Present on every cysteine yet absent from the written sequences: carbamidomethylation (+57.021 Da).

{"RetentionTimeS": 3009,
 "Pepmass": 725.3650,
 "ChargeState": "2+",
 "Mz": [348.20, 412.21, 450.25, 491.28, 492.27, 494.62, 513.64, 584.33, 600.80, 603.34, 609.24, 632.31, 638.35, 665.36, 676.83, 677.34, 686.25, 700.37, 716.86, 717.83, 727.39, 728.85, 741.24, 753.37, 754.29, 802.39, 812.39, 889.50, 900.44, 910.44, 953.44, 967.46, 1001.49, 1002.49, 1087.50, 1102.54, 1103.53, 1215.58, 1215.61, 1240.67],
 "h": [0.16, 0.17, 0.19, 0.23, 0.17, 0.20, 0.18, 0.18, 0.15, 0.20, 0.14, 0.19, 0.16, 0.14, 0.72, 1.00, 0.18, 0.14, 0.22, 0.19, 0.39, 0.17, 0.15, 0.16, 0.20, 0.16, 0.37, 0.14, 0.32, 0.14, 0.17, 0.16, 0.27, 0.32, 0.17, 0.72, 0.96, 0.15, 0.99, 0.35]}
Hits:
  PHITTFDFSGVTK - very high, 99%
Molecular formula: C67H100N16O20; Mass error: -10.0 ppm; Intensity explained: 58%; Backbone bonds with an ion: 9 of 12; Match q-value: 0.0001; Observed mass: 1448.715 Da; Cleavage: one end was not made by the enzyme; Order taken from the database: S9-G10, V11-K13
Matched peaks: 491.28: y5, 638.35: y6, 753.37: y7, 900.44: y8, 1001.49: y9, 1102.54: y10, 1215.61: y11, 676.83: y12++, 348.20: b3, 812.39: b7, 1103.53: b10, 716.86: p-NH3++, 677.34: y12++ M+1, 1002.49: y9 M+1

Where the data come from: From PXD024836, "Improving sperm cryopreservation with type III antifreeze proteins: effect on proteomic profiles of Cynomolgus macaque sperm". The study asks how antifreeze protein III (AFP III) protects cynomolgus macaque sperm during cryopreservation. Sperm proteomes of three groups were compared: fresh sperm, sperm frozen-thawed without AFP III, and sperm frozen-thawed with 0.1 µg/ml AFP III. Sample details: organism: Macaca fascicularis; material: sperm. Enzyme used for proteolysis: trypsin. Instrument: timsTOF Pro.